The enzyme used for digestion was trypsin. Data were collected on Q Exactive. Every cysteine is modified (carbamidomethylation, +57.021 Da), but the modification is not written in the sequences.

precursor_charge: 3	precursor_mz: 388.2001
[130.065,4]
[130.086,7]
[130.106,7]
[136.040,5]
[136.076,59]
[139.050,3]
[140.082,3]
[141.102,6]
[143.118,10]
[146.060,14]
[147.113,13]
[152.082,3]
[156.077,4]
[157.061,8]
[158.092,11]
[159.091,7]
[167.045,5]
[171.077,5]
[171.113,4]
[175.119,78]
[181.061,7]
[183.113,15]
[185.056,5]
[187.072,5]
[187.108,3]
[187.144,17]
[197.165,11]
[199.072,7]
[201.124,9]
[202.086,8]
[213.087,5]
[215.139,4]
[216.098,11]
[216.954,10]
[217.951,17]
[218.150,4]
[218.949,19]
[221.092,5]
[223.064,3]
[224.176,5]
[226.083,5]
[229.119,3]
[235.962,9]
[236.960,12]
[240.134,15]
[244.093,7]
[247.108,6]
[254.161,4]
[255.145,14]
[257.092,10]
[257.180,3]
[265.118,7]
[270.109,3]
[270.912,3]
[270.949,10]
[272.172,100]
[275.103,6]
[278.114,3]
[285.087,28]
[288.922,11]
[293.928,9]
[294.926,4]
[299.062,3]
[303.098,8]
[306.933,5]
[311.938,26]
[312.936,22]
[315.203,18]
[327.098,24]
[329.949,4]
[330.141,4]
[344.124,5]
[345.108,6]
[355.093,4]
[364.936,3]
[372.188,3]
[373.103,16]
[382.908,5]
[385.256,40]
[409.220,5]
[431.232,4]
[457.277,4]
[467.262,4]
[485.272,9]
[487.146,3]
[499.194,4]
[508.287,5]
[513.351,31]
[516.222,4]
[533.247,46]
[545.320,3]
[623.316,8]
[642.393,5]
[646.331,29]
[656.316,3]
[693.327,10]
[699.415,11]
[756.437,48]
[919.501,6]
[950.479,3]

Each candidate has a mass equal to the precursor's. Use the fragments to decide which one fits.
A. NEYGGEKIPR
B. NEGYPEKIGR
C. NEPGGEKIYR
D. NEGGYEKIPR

Best fit: A

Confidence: high
Interpreted peaks: imm. Y (136.076) | y1-NH3 (158.092) | y1 (175.119) | a2 (216.098) | b2-H2O (226.083) | b2 (244.093) | y2-H2O (254.161) | y2-NH3 (255.145) | y4++ (257.180) | y2 (272.172) | internal YGG (278.114) | internal GGEK (372.188) | y3 (385.256) | y4 (513.351) | y5 (642.393) | y6 (699.415) | y7 (756.437) | y8 (919.501)